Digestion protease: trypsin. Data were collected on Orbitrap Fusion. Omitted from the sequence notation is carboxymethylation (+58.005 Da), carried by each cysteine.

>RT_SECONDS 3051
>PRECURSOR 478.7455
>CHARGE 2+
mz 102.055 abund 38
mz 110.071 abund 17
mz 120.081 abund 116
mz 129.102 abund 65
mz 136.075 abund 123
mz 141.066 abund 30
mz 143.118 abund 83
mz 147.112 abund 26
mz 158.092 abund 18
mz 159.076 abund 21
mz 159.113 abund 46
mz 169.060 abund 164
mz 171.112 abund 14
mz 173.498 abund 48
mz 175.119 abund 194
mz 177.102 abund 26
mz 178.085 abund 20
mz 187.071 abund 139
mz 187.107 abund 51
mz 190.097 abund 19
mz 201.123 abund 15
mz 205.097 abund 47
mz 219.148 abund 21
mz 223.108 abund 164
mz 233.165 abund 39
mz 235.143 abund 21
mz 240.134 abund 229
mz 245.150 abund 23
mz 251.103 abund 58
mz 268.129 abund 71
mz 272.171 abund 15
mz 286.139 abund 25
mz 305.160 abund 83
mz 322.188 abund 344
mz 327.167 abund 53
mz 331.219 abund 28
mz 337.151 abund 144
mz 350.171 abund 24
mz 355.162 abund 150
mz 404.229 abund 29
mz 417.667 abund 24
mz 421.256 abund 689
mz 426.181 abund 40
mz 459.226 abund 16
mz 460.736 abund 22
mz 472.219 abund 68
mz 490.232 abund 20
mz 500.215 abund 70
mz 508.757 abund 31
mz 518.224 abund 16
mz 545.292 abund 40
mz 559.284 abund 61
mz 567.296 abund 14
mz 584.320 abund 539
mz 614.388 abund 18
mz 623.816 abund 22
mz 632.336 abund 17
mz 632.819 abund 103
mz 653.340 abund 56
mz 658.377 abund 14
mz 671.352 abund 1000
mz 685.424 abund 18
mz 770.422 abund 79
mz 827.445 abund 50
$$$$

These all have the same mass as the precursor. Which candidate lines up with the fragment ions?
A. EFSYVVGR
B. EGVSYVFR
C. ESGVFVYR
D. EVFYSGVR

Answer: B (EGVSYVFR). Series b and y, matched ions: 2 for A, 9 for B, 3 for C and 2 for D.

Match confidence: firm, 99%
Peak assignments: 102.055 a1 | 120.081 F immonium | 136.075 Y immonium | 158.092 y1-17 | 159.076 a2 | 159.113 int. VS-28 | 169.060 b2-18 | 175.119 y1 | 187.071 b2 | 187.107 int. VS | 223.108 int. SY-28 | 251.103 int. SY | 268.129 b3-18 | 286.139 b3 | 305.160 y2-17 | 322.188 y2 | 350.171 int. VSY | 355.162 b4-18 | 404.229 y3-17 | 421.256 y3 | 518.224 b5-18 | 567.296 y4-17 | 584.320 y4 | 653.340 y5-18 | 671.352 y5 | 770.422 y6 | 827.445 y7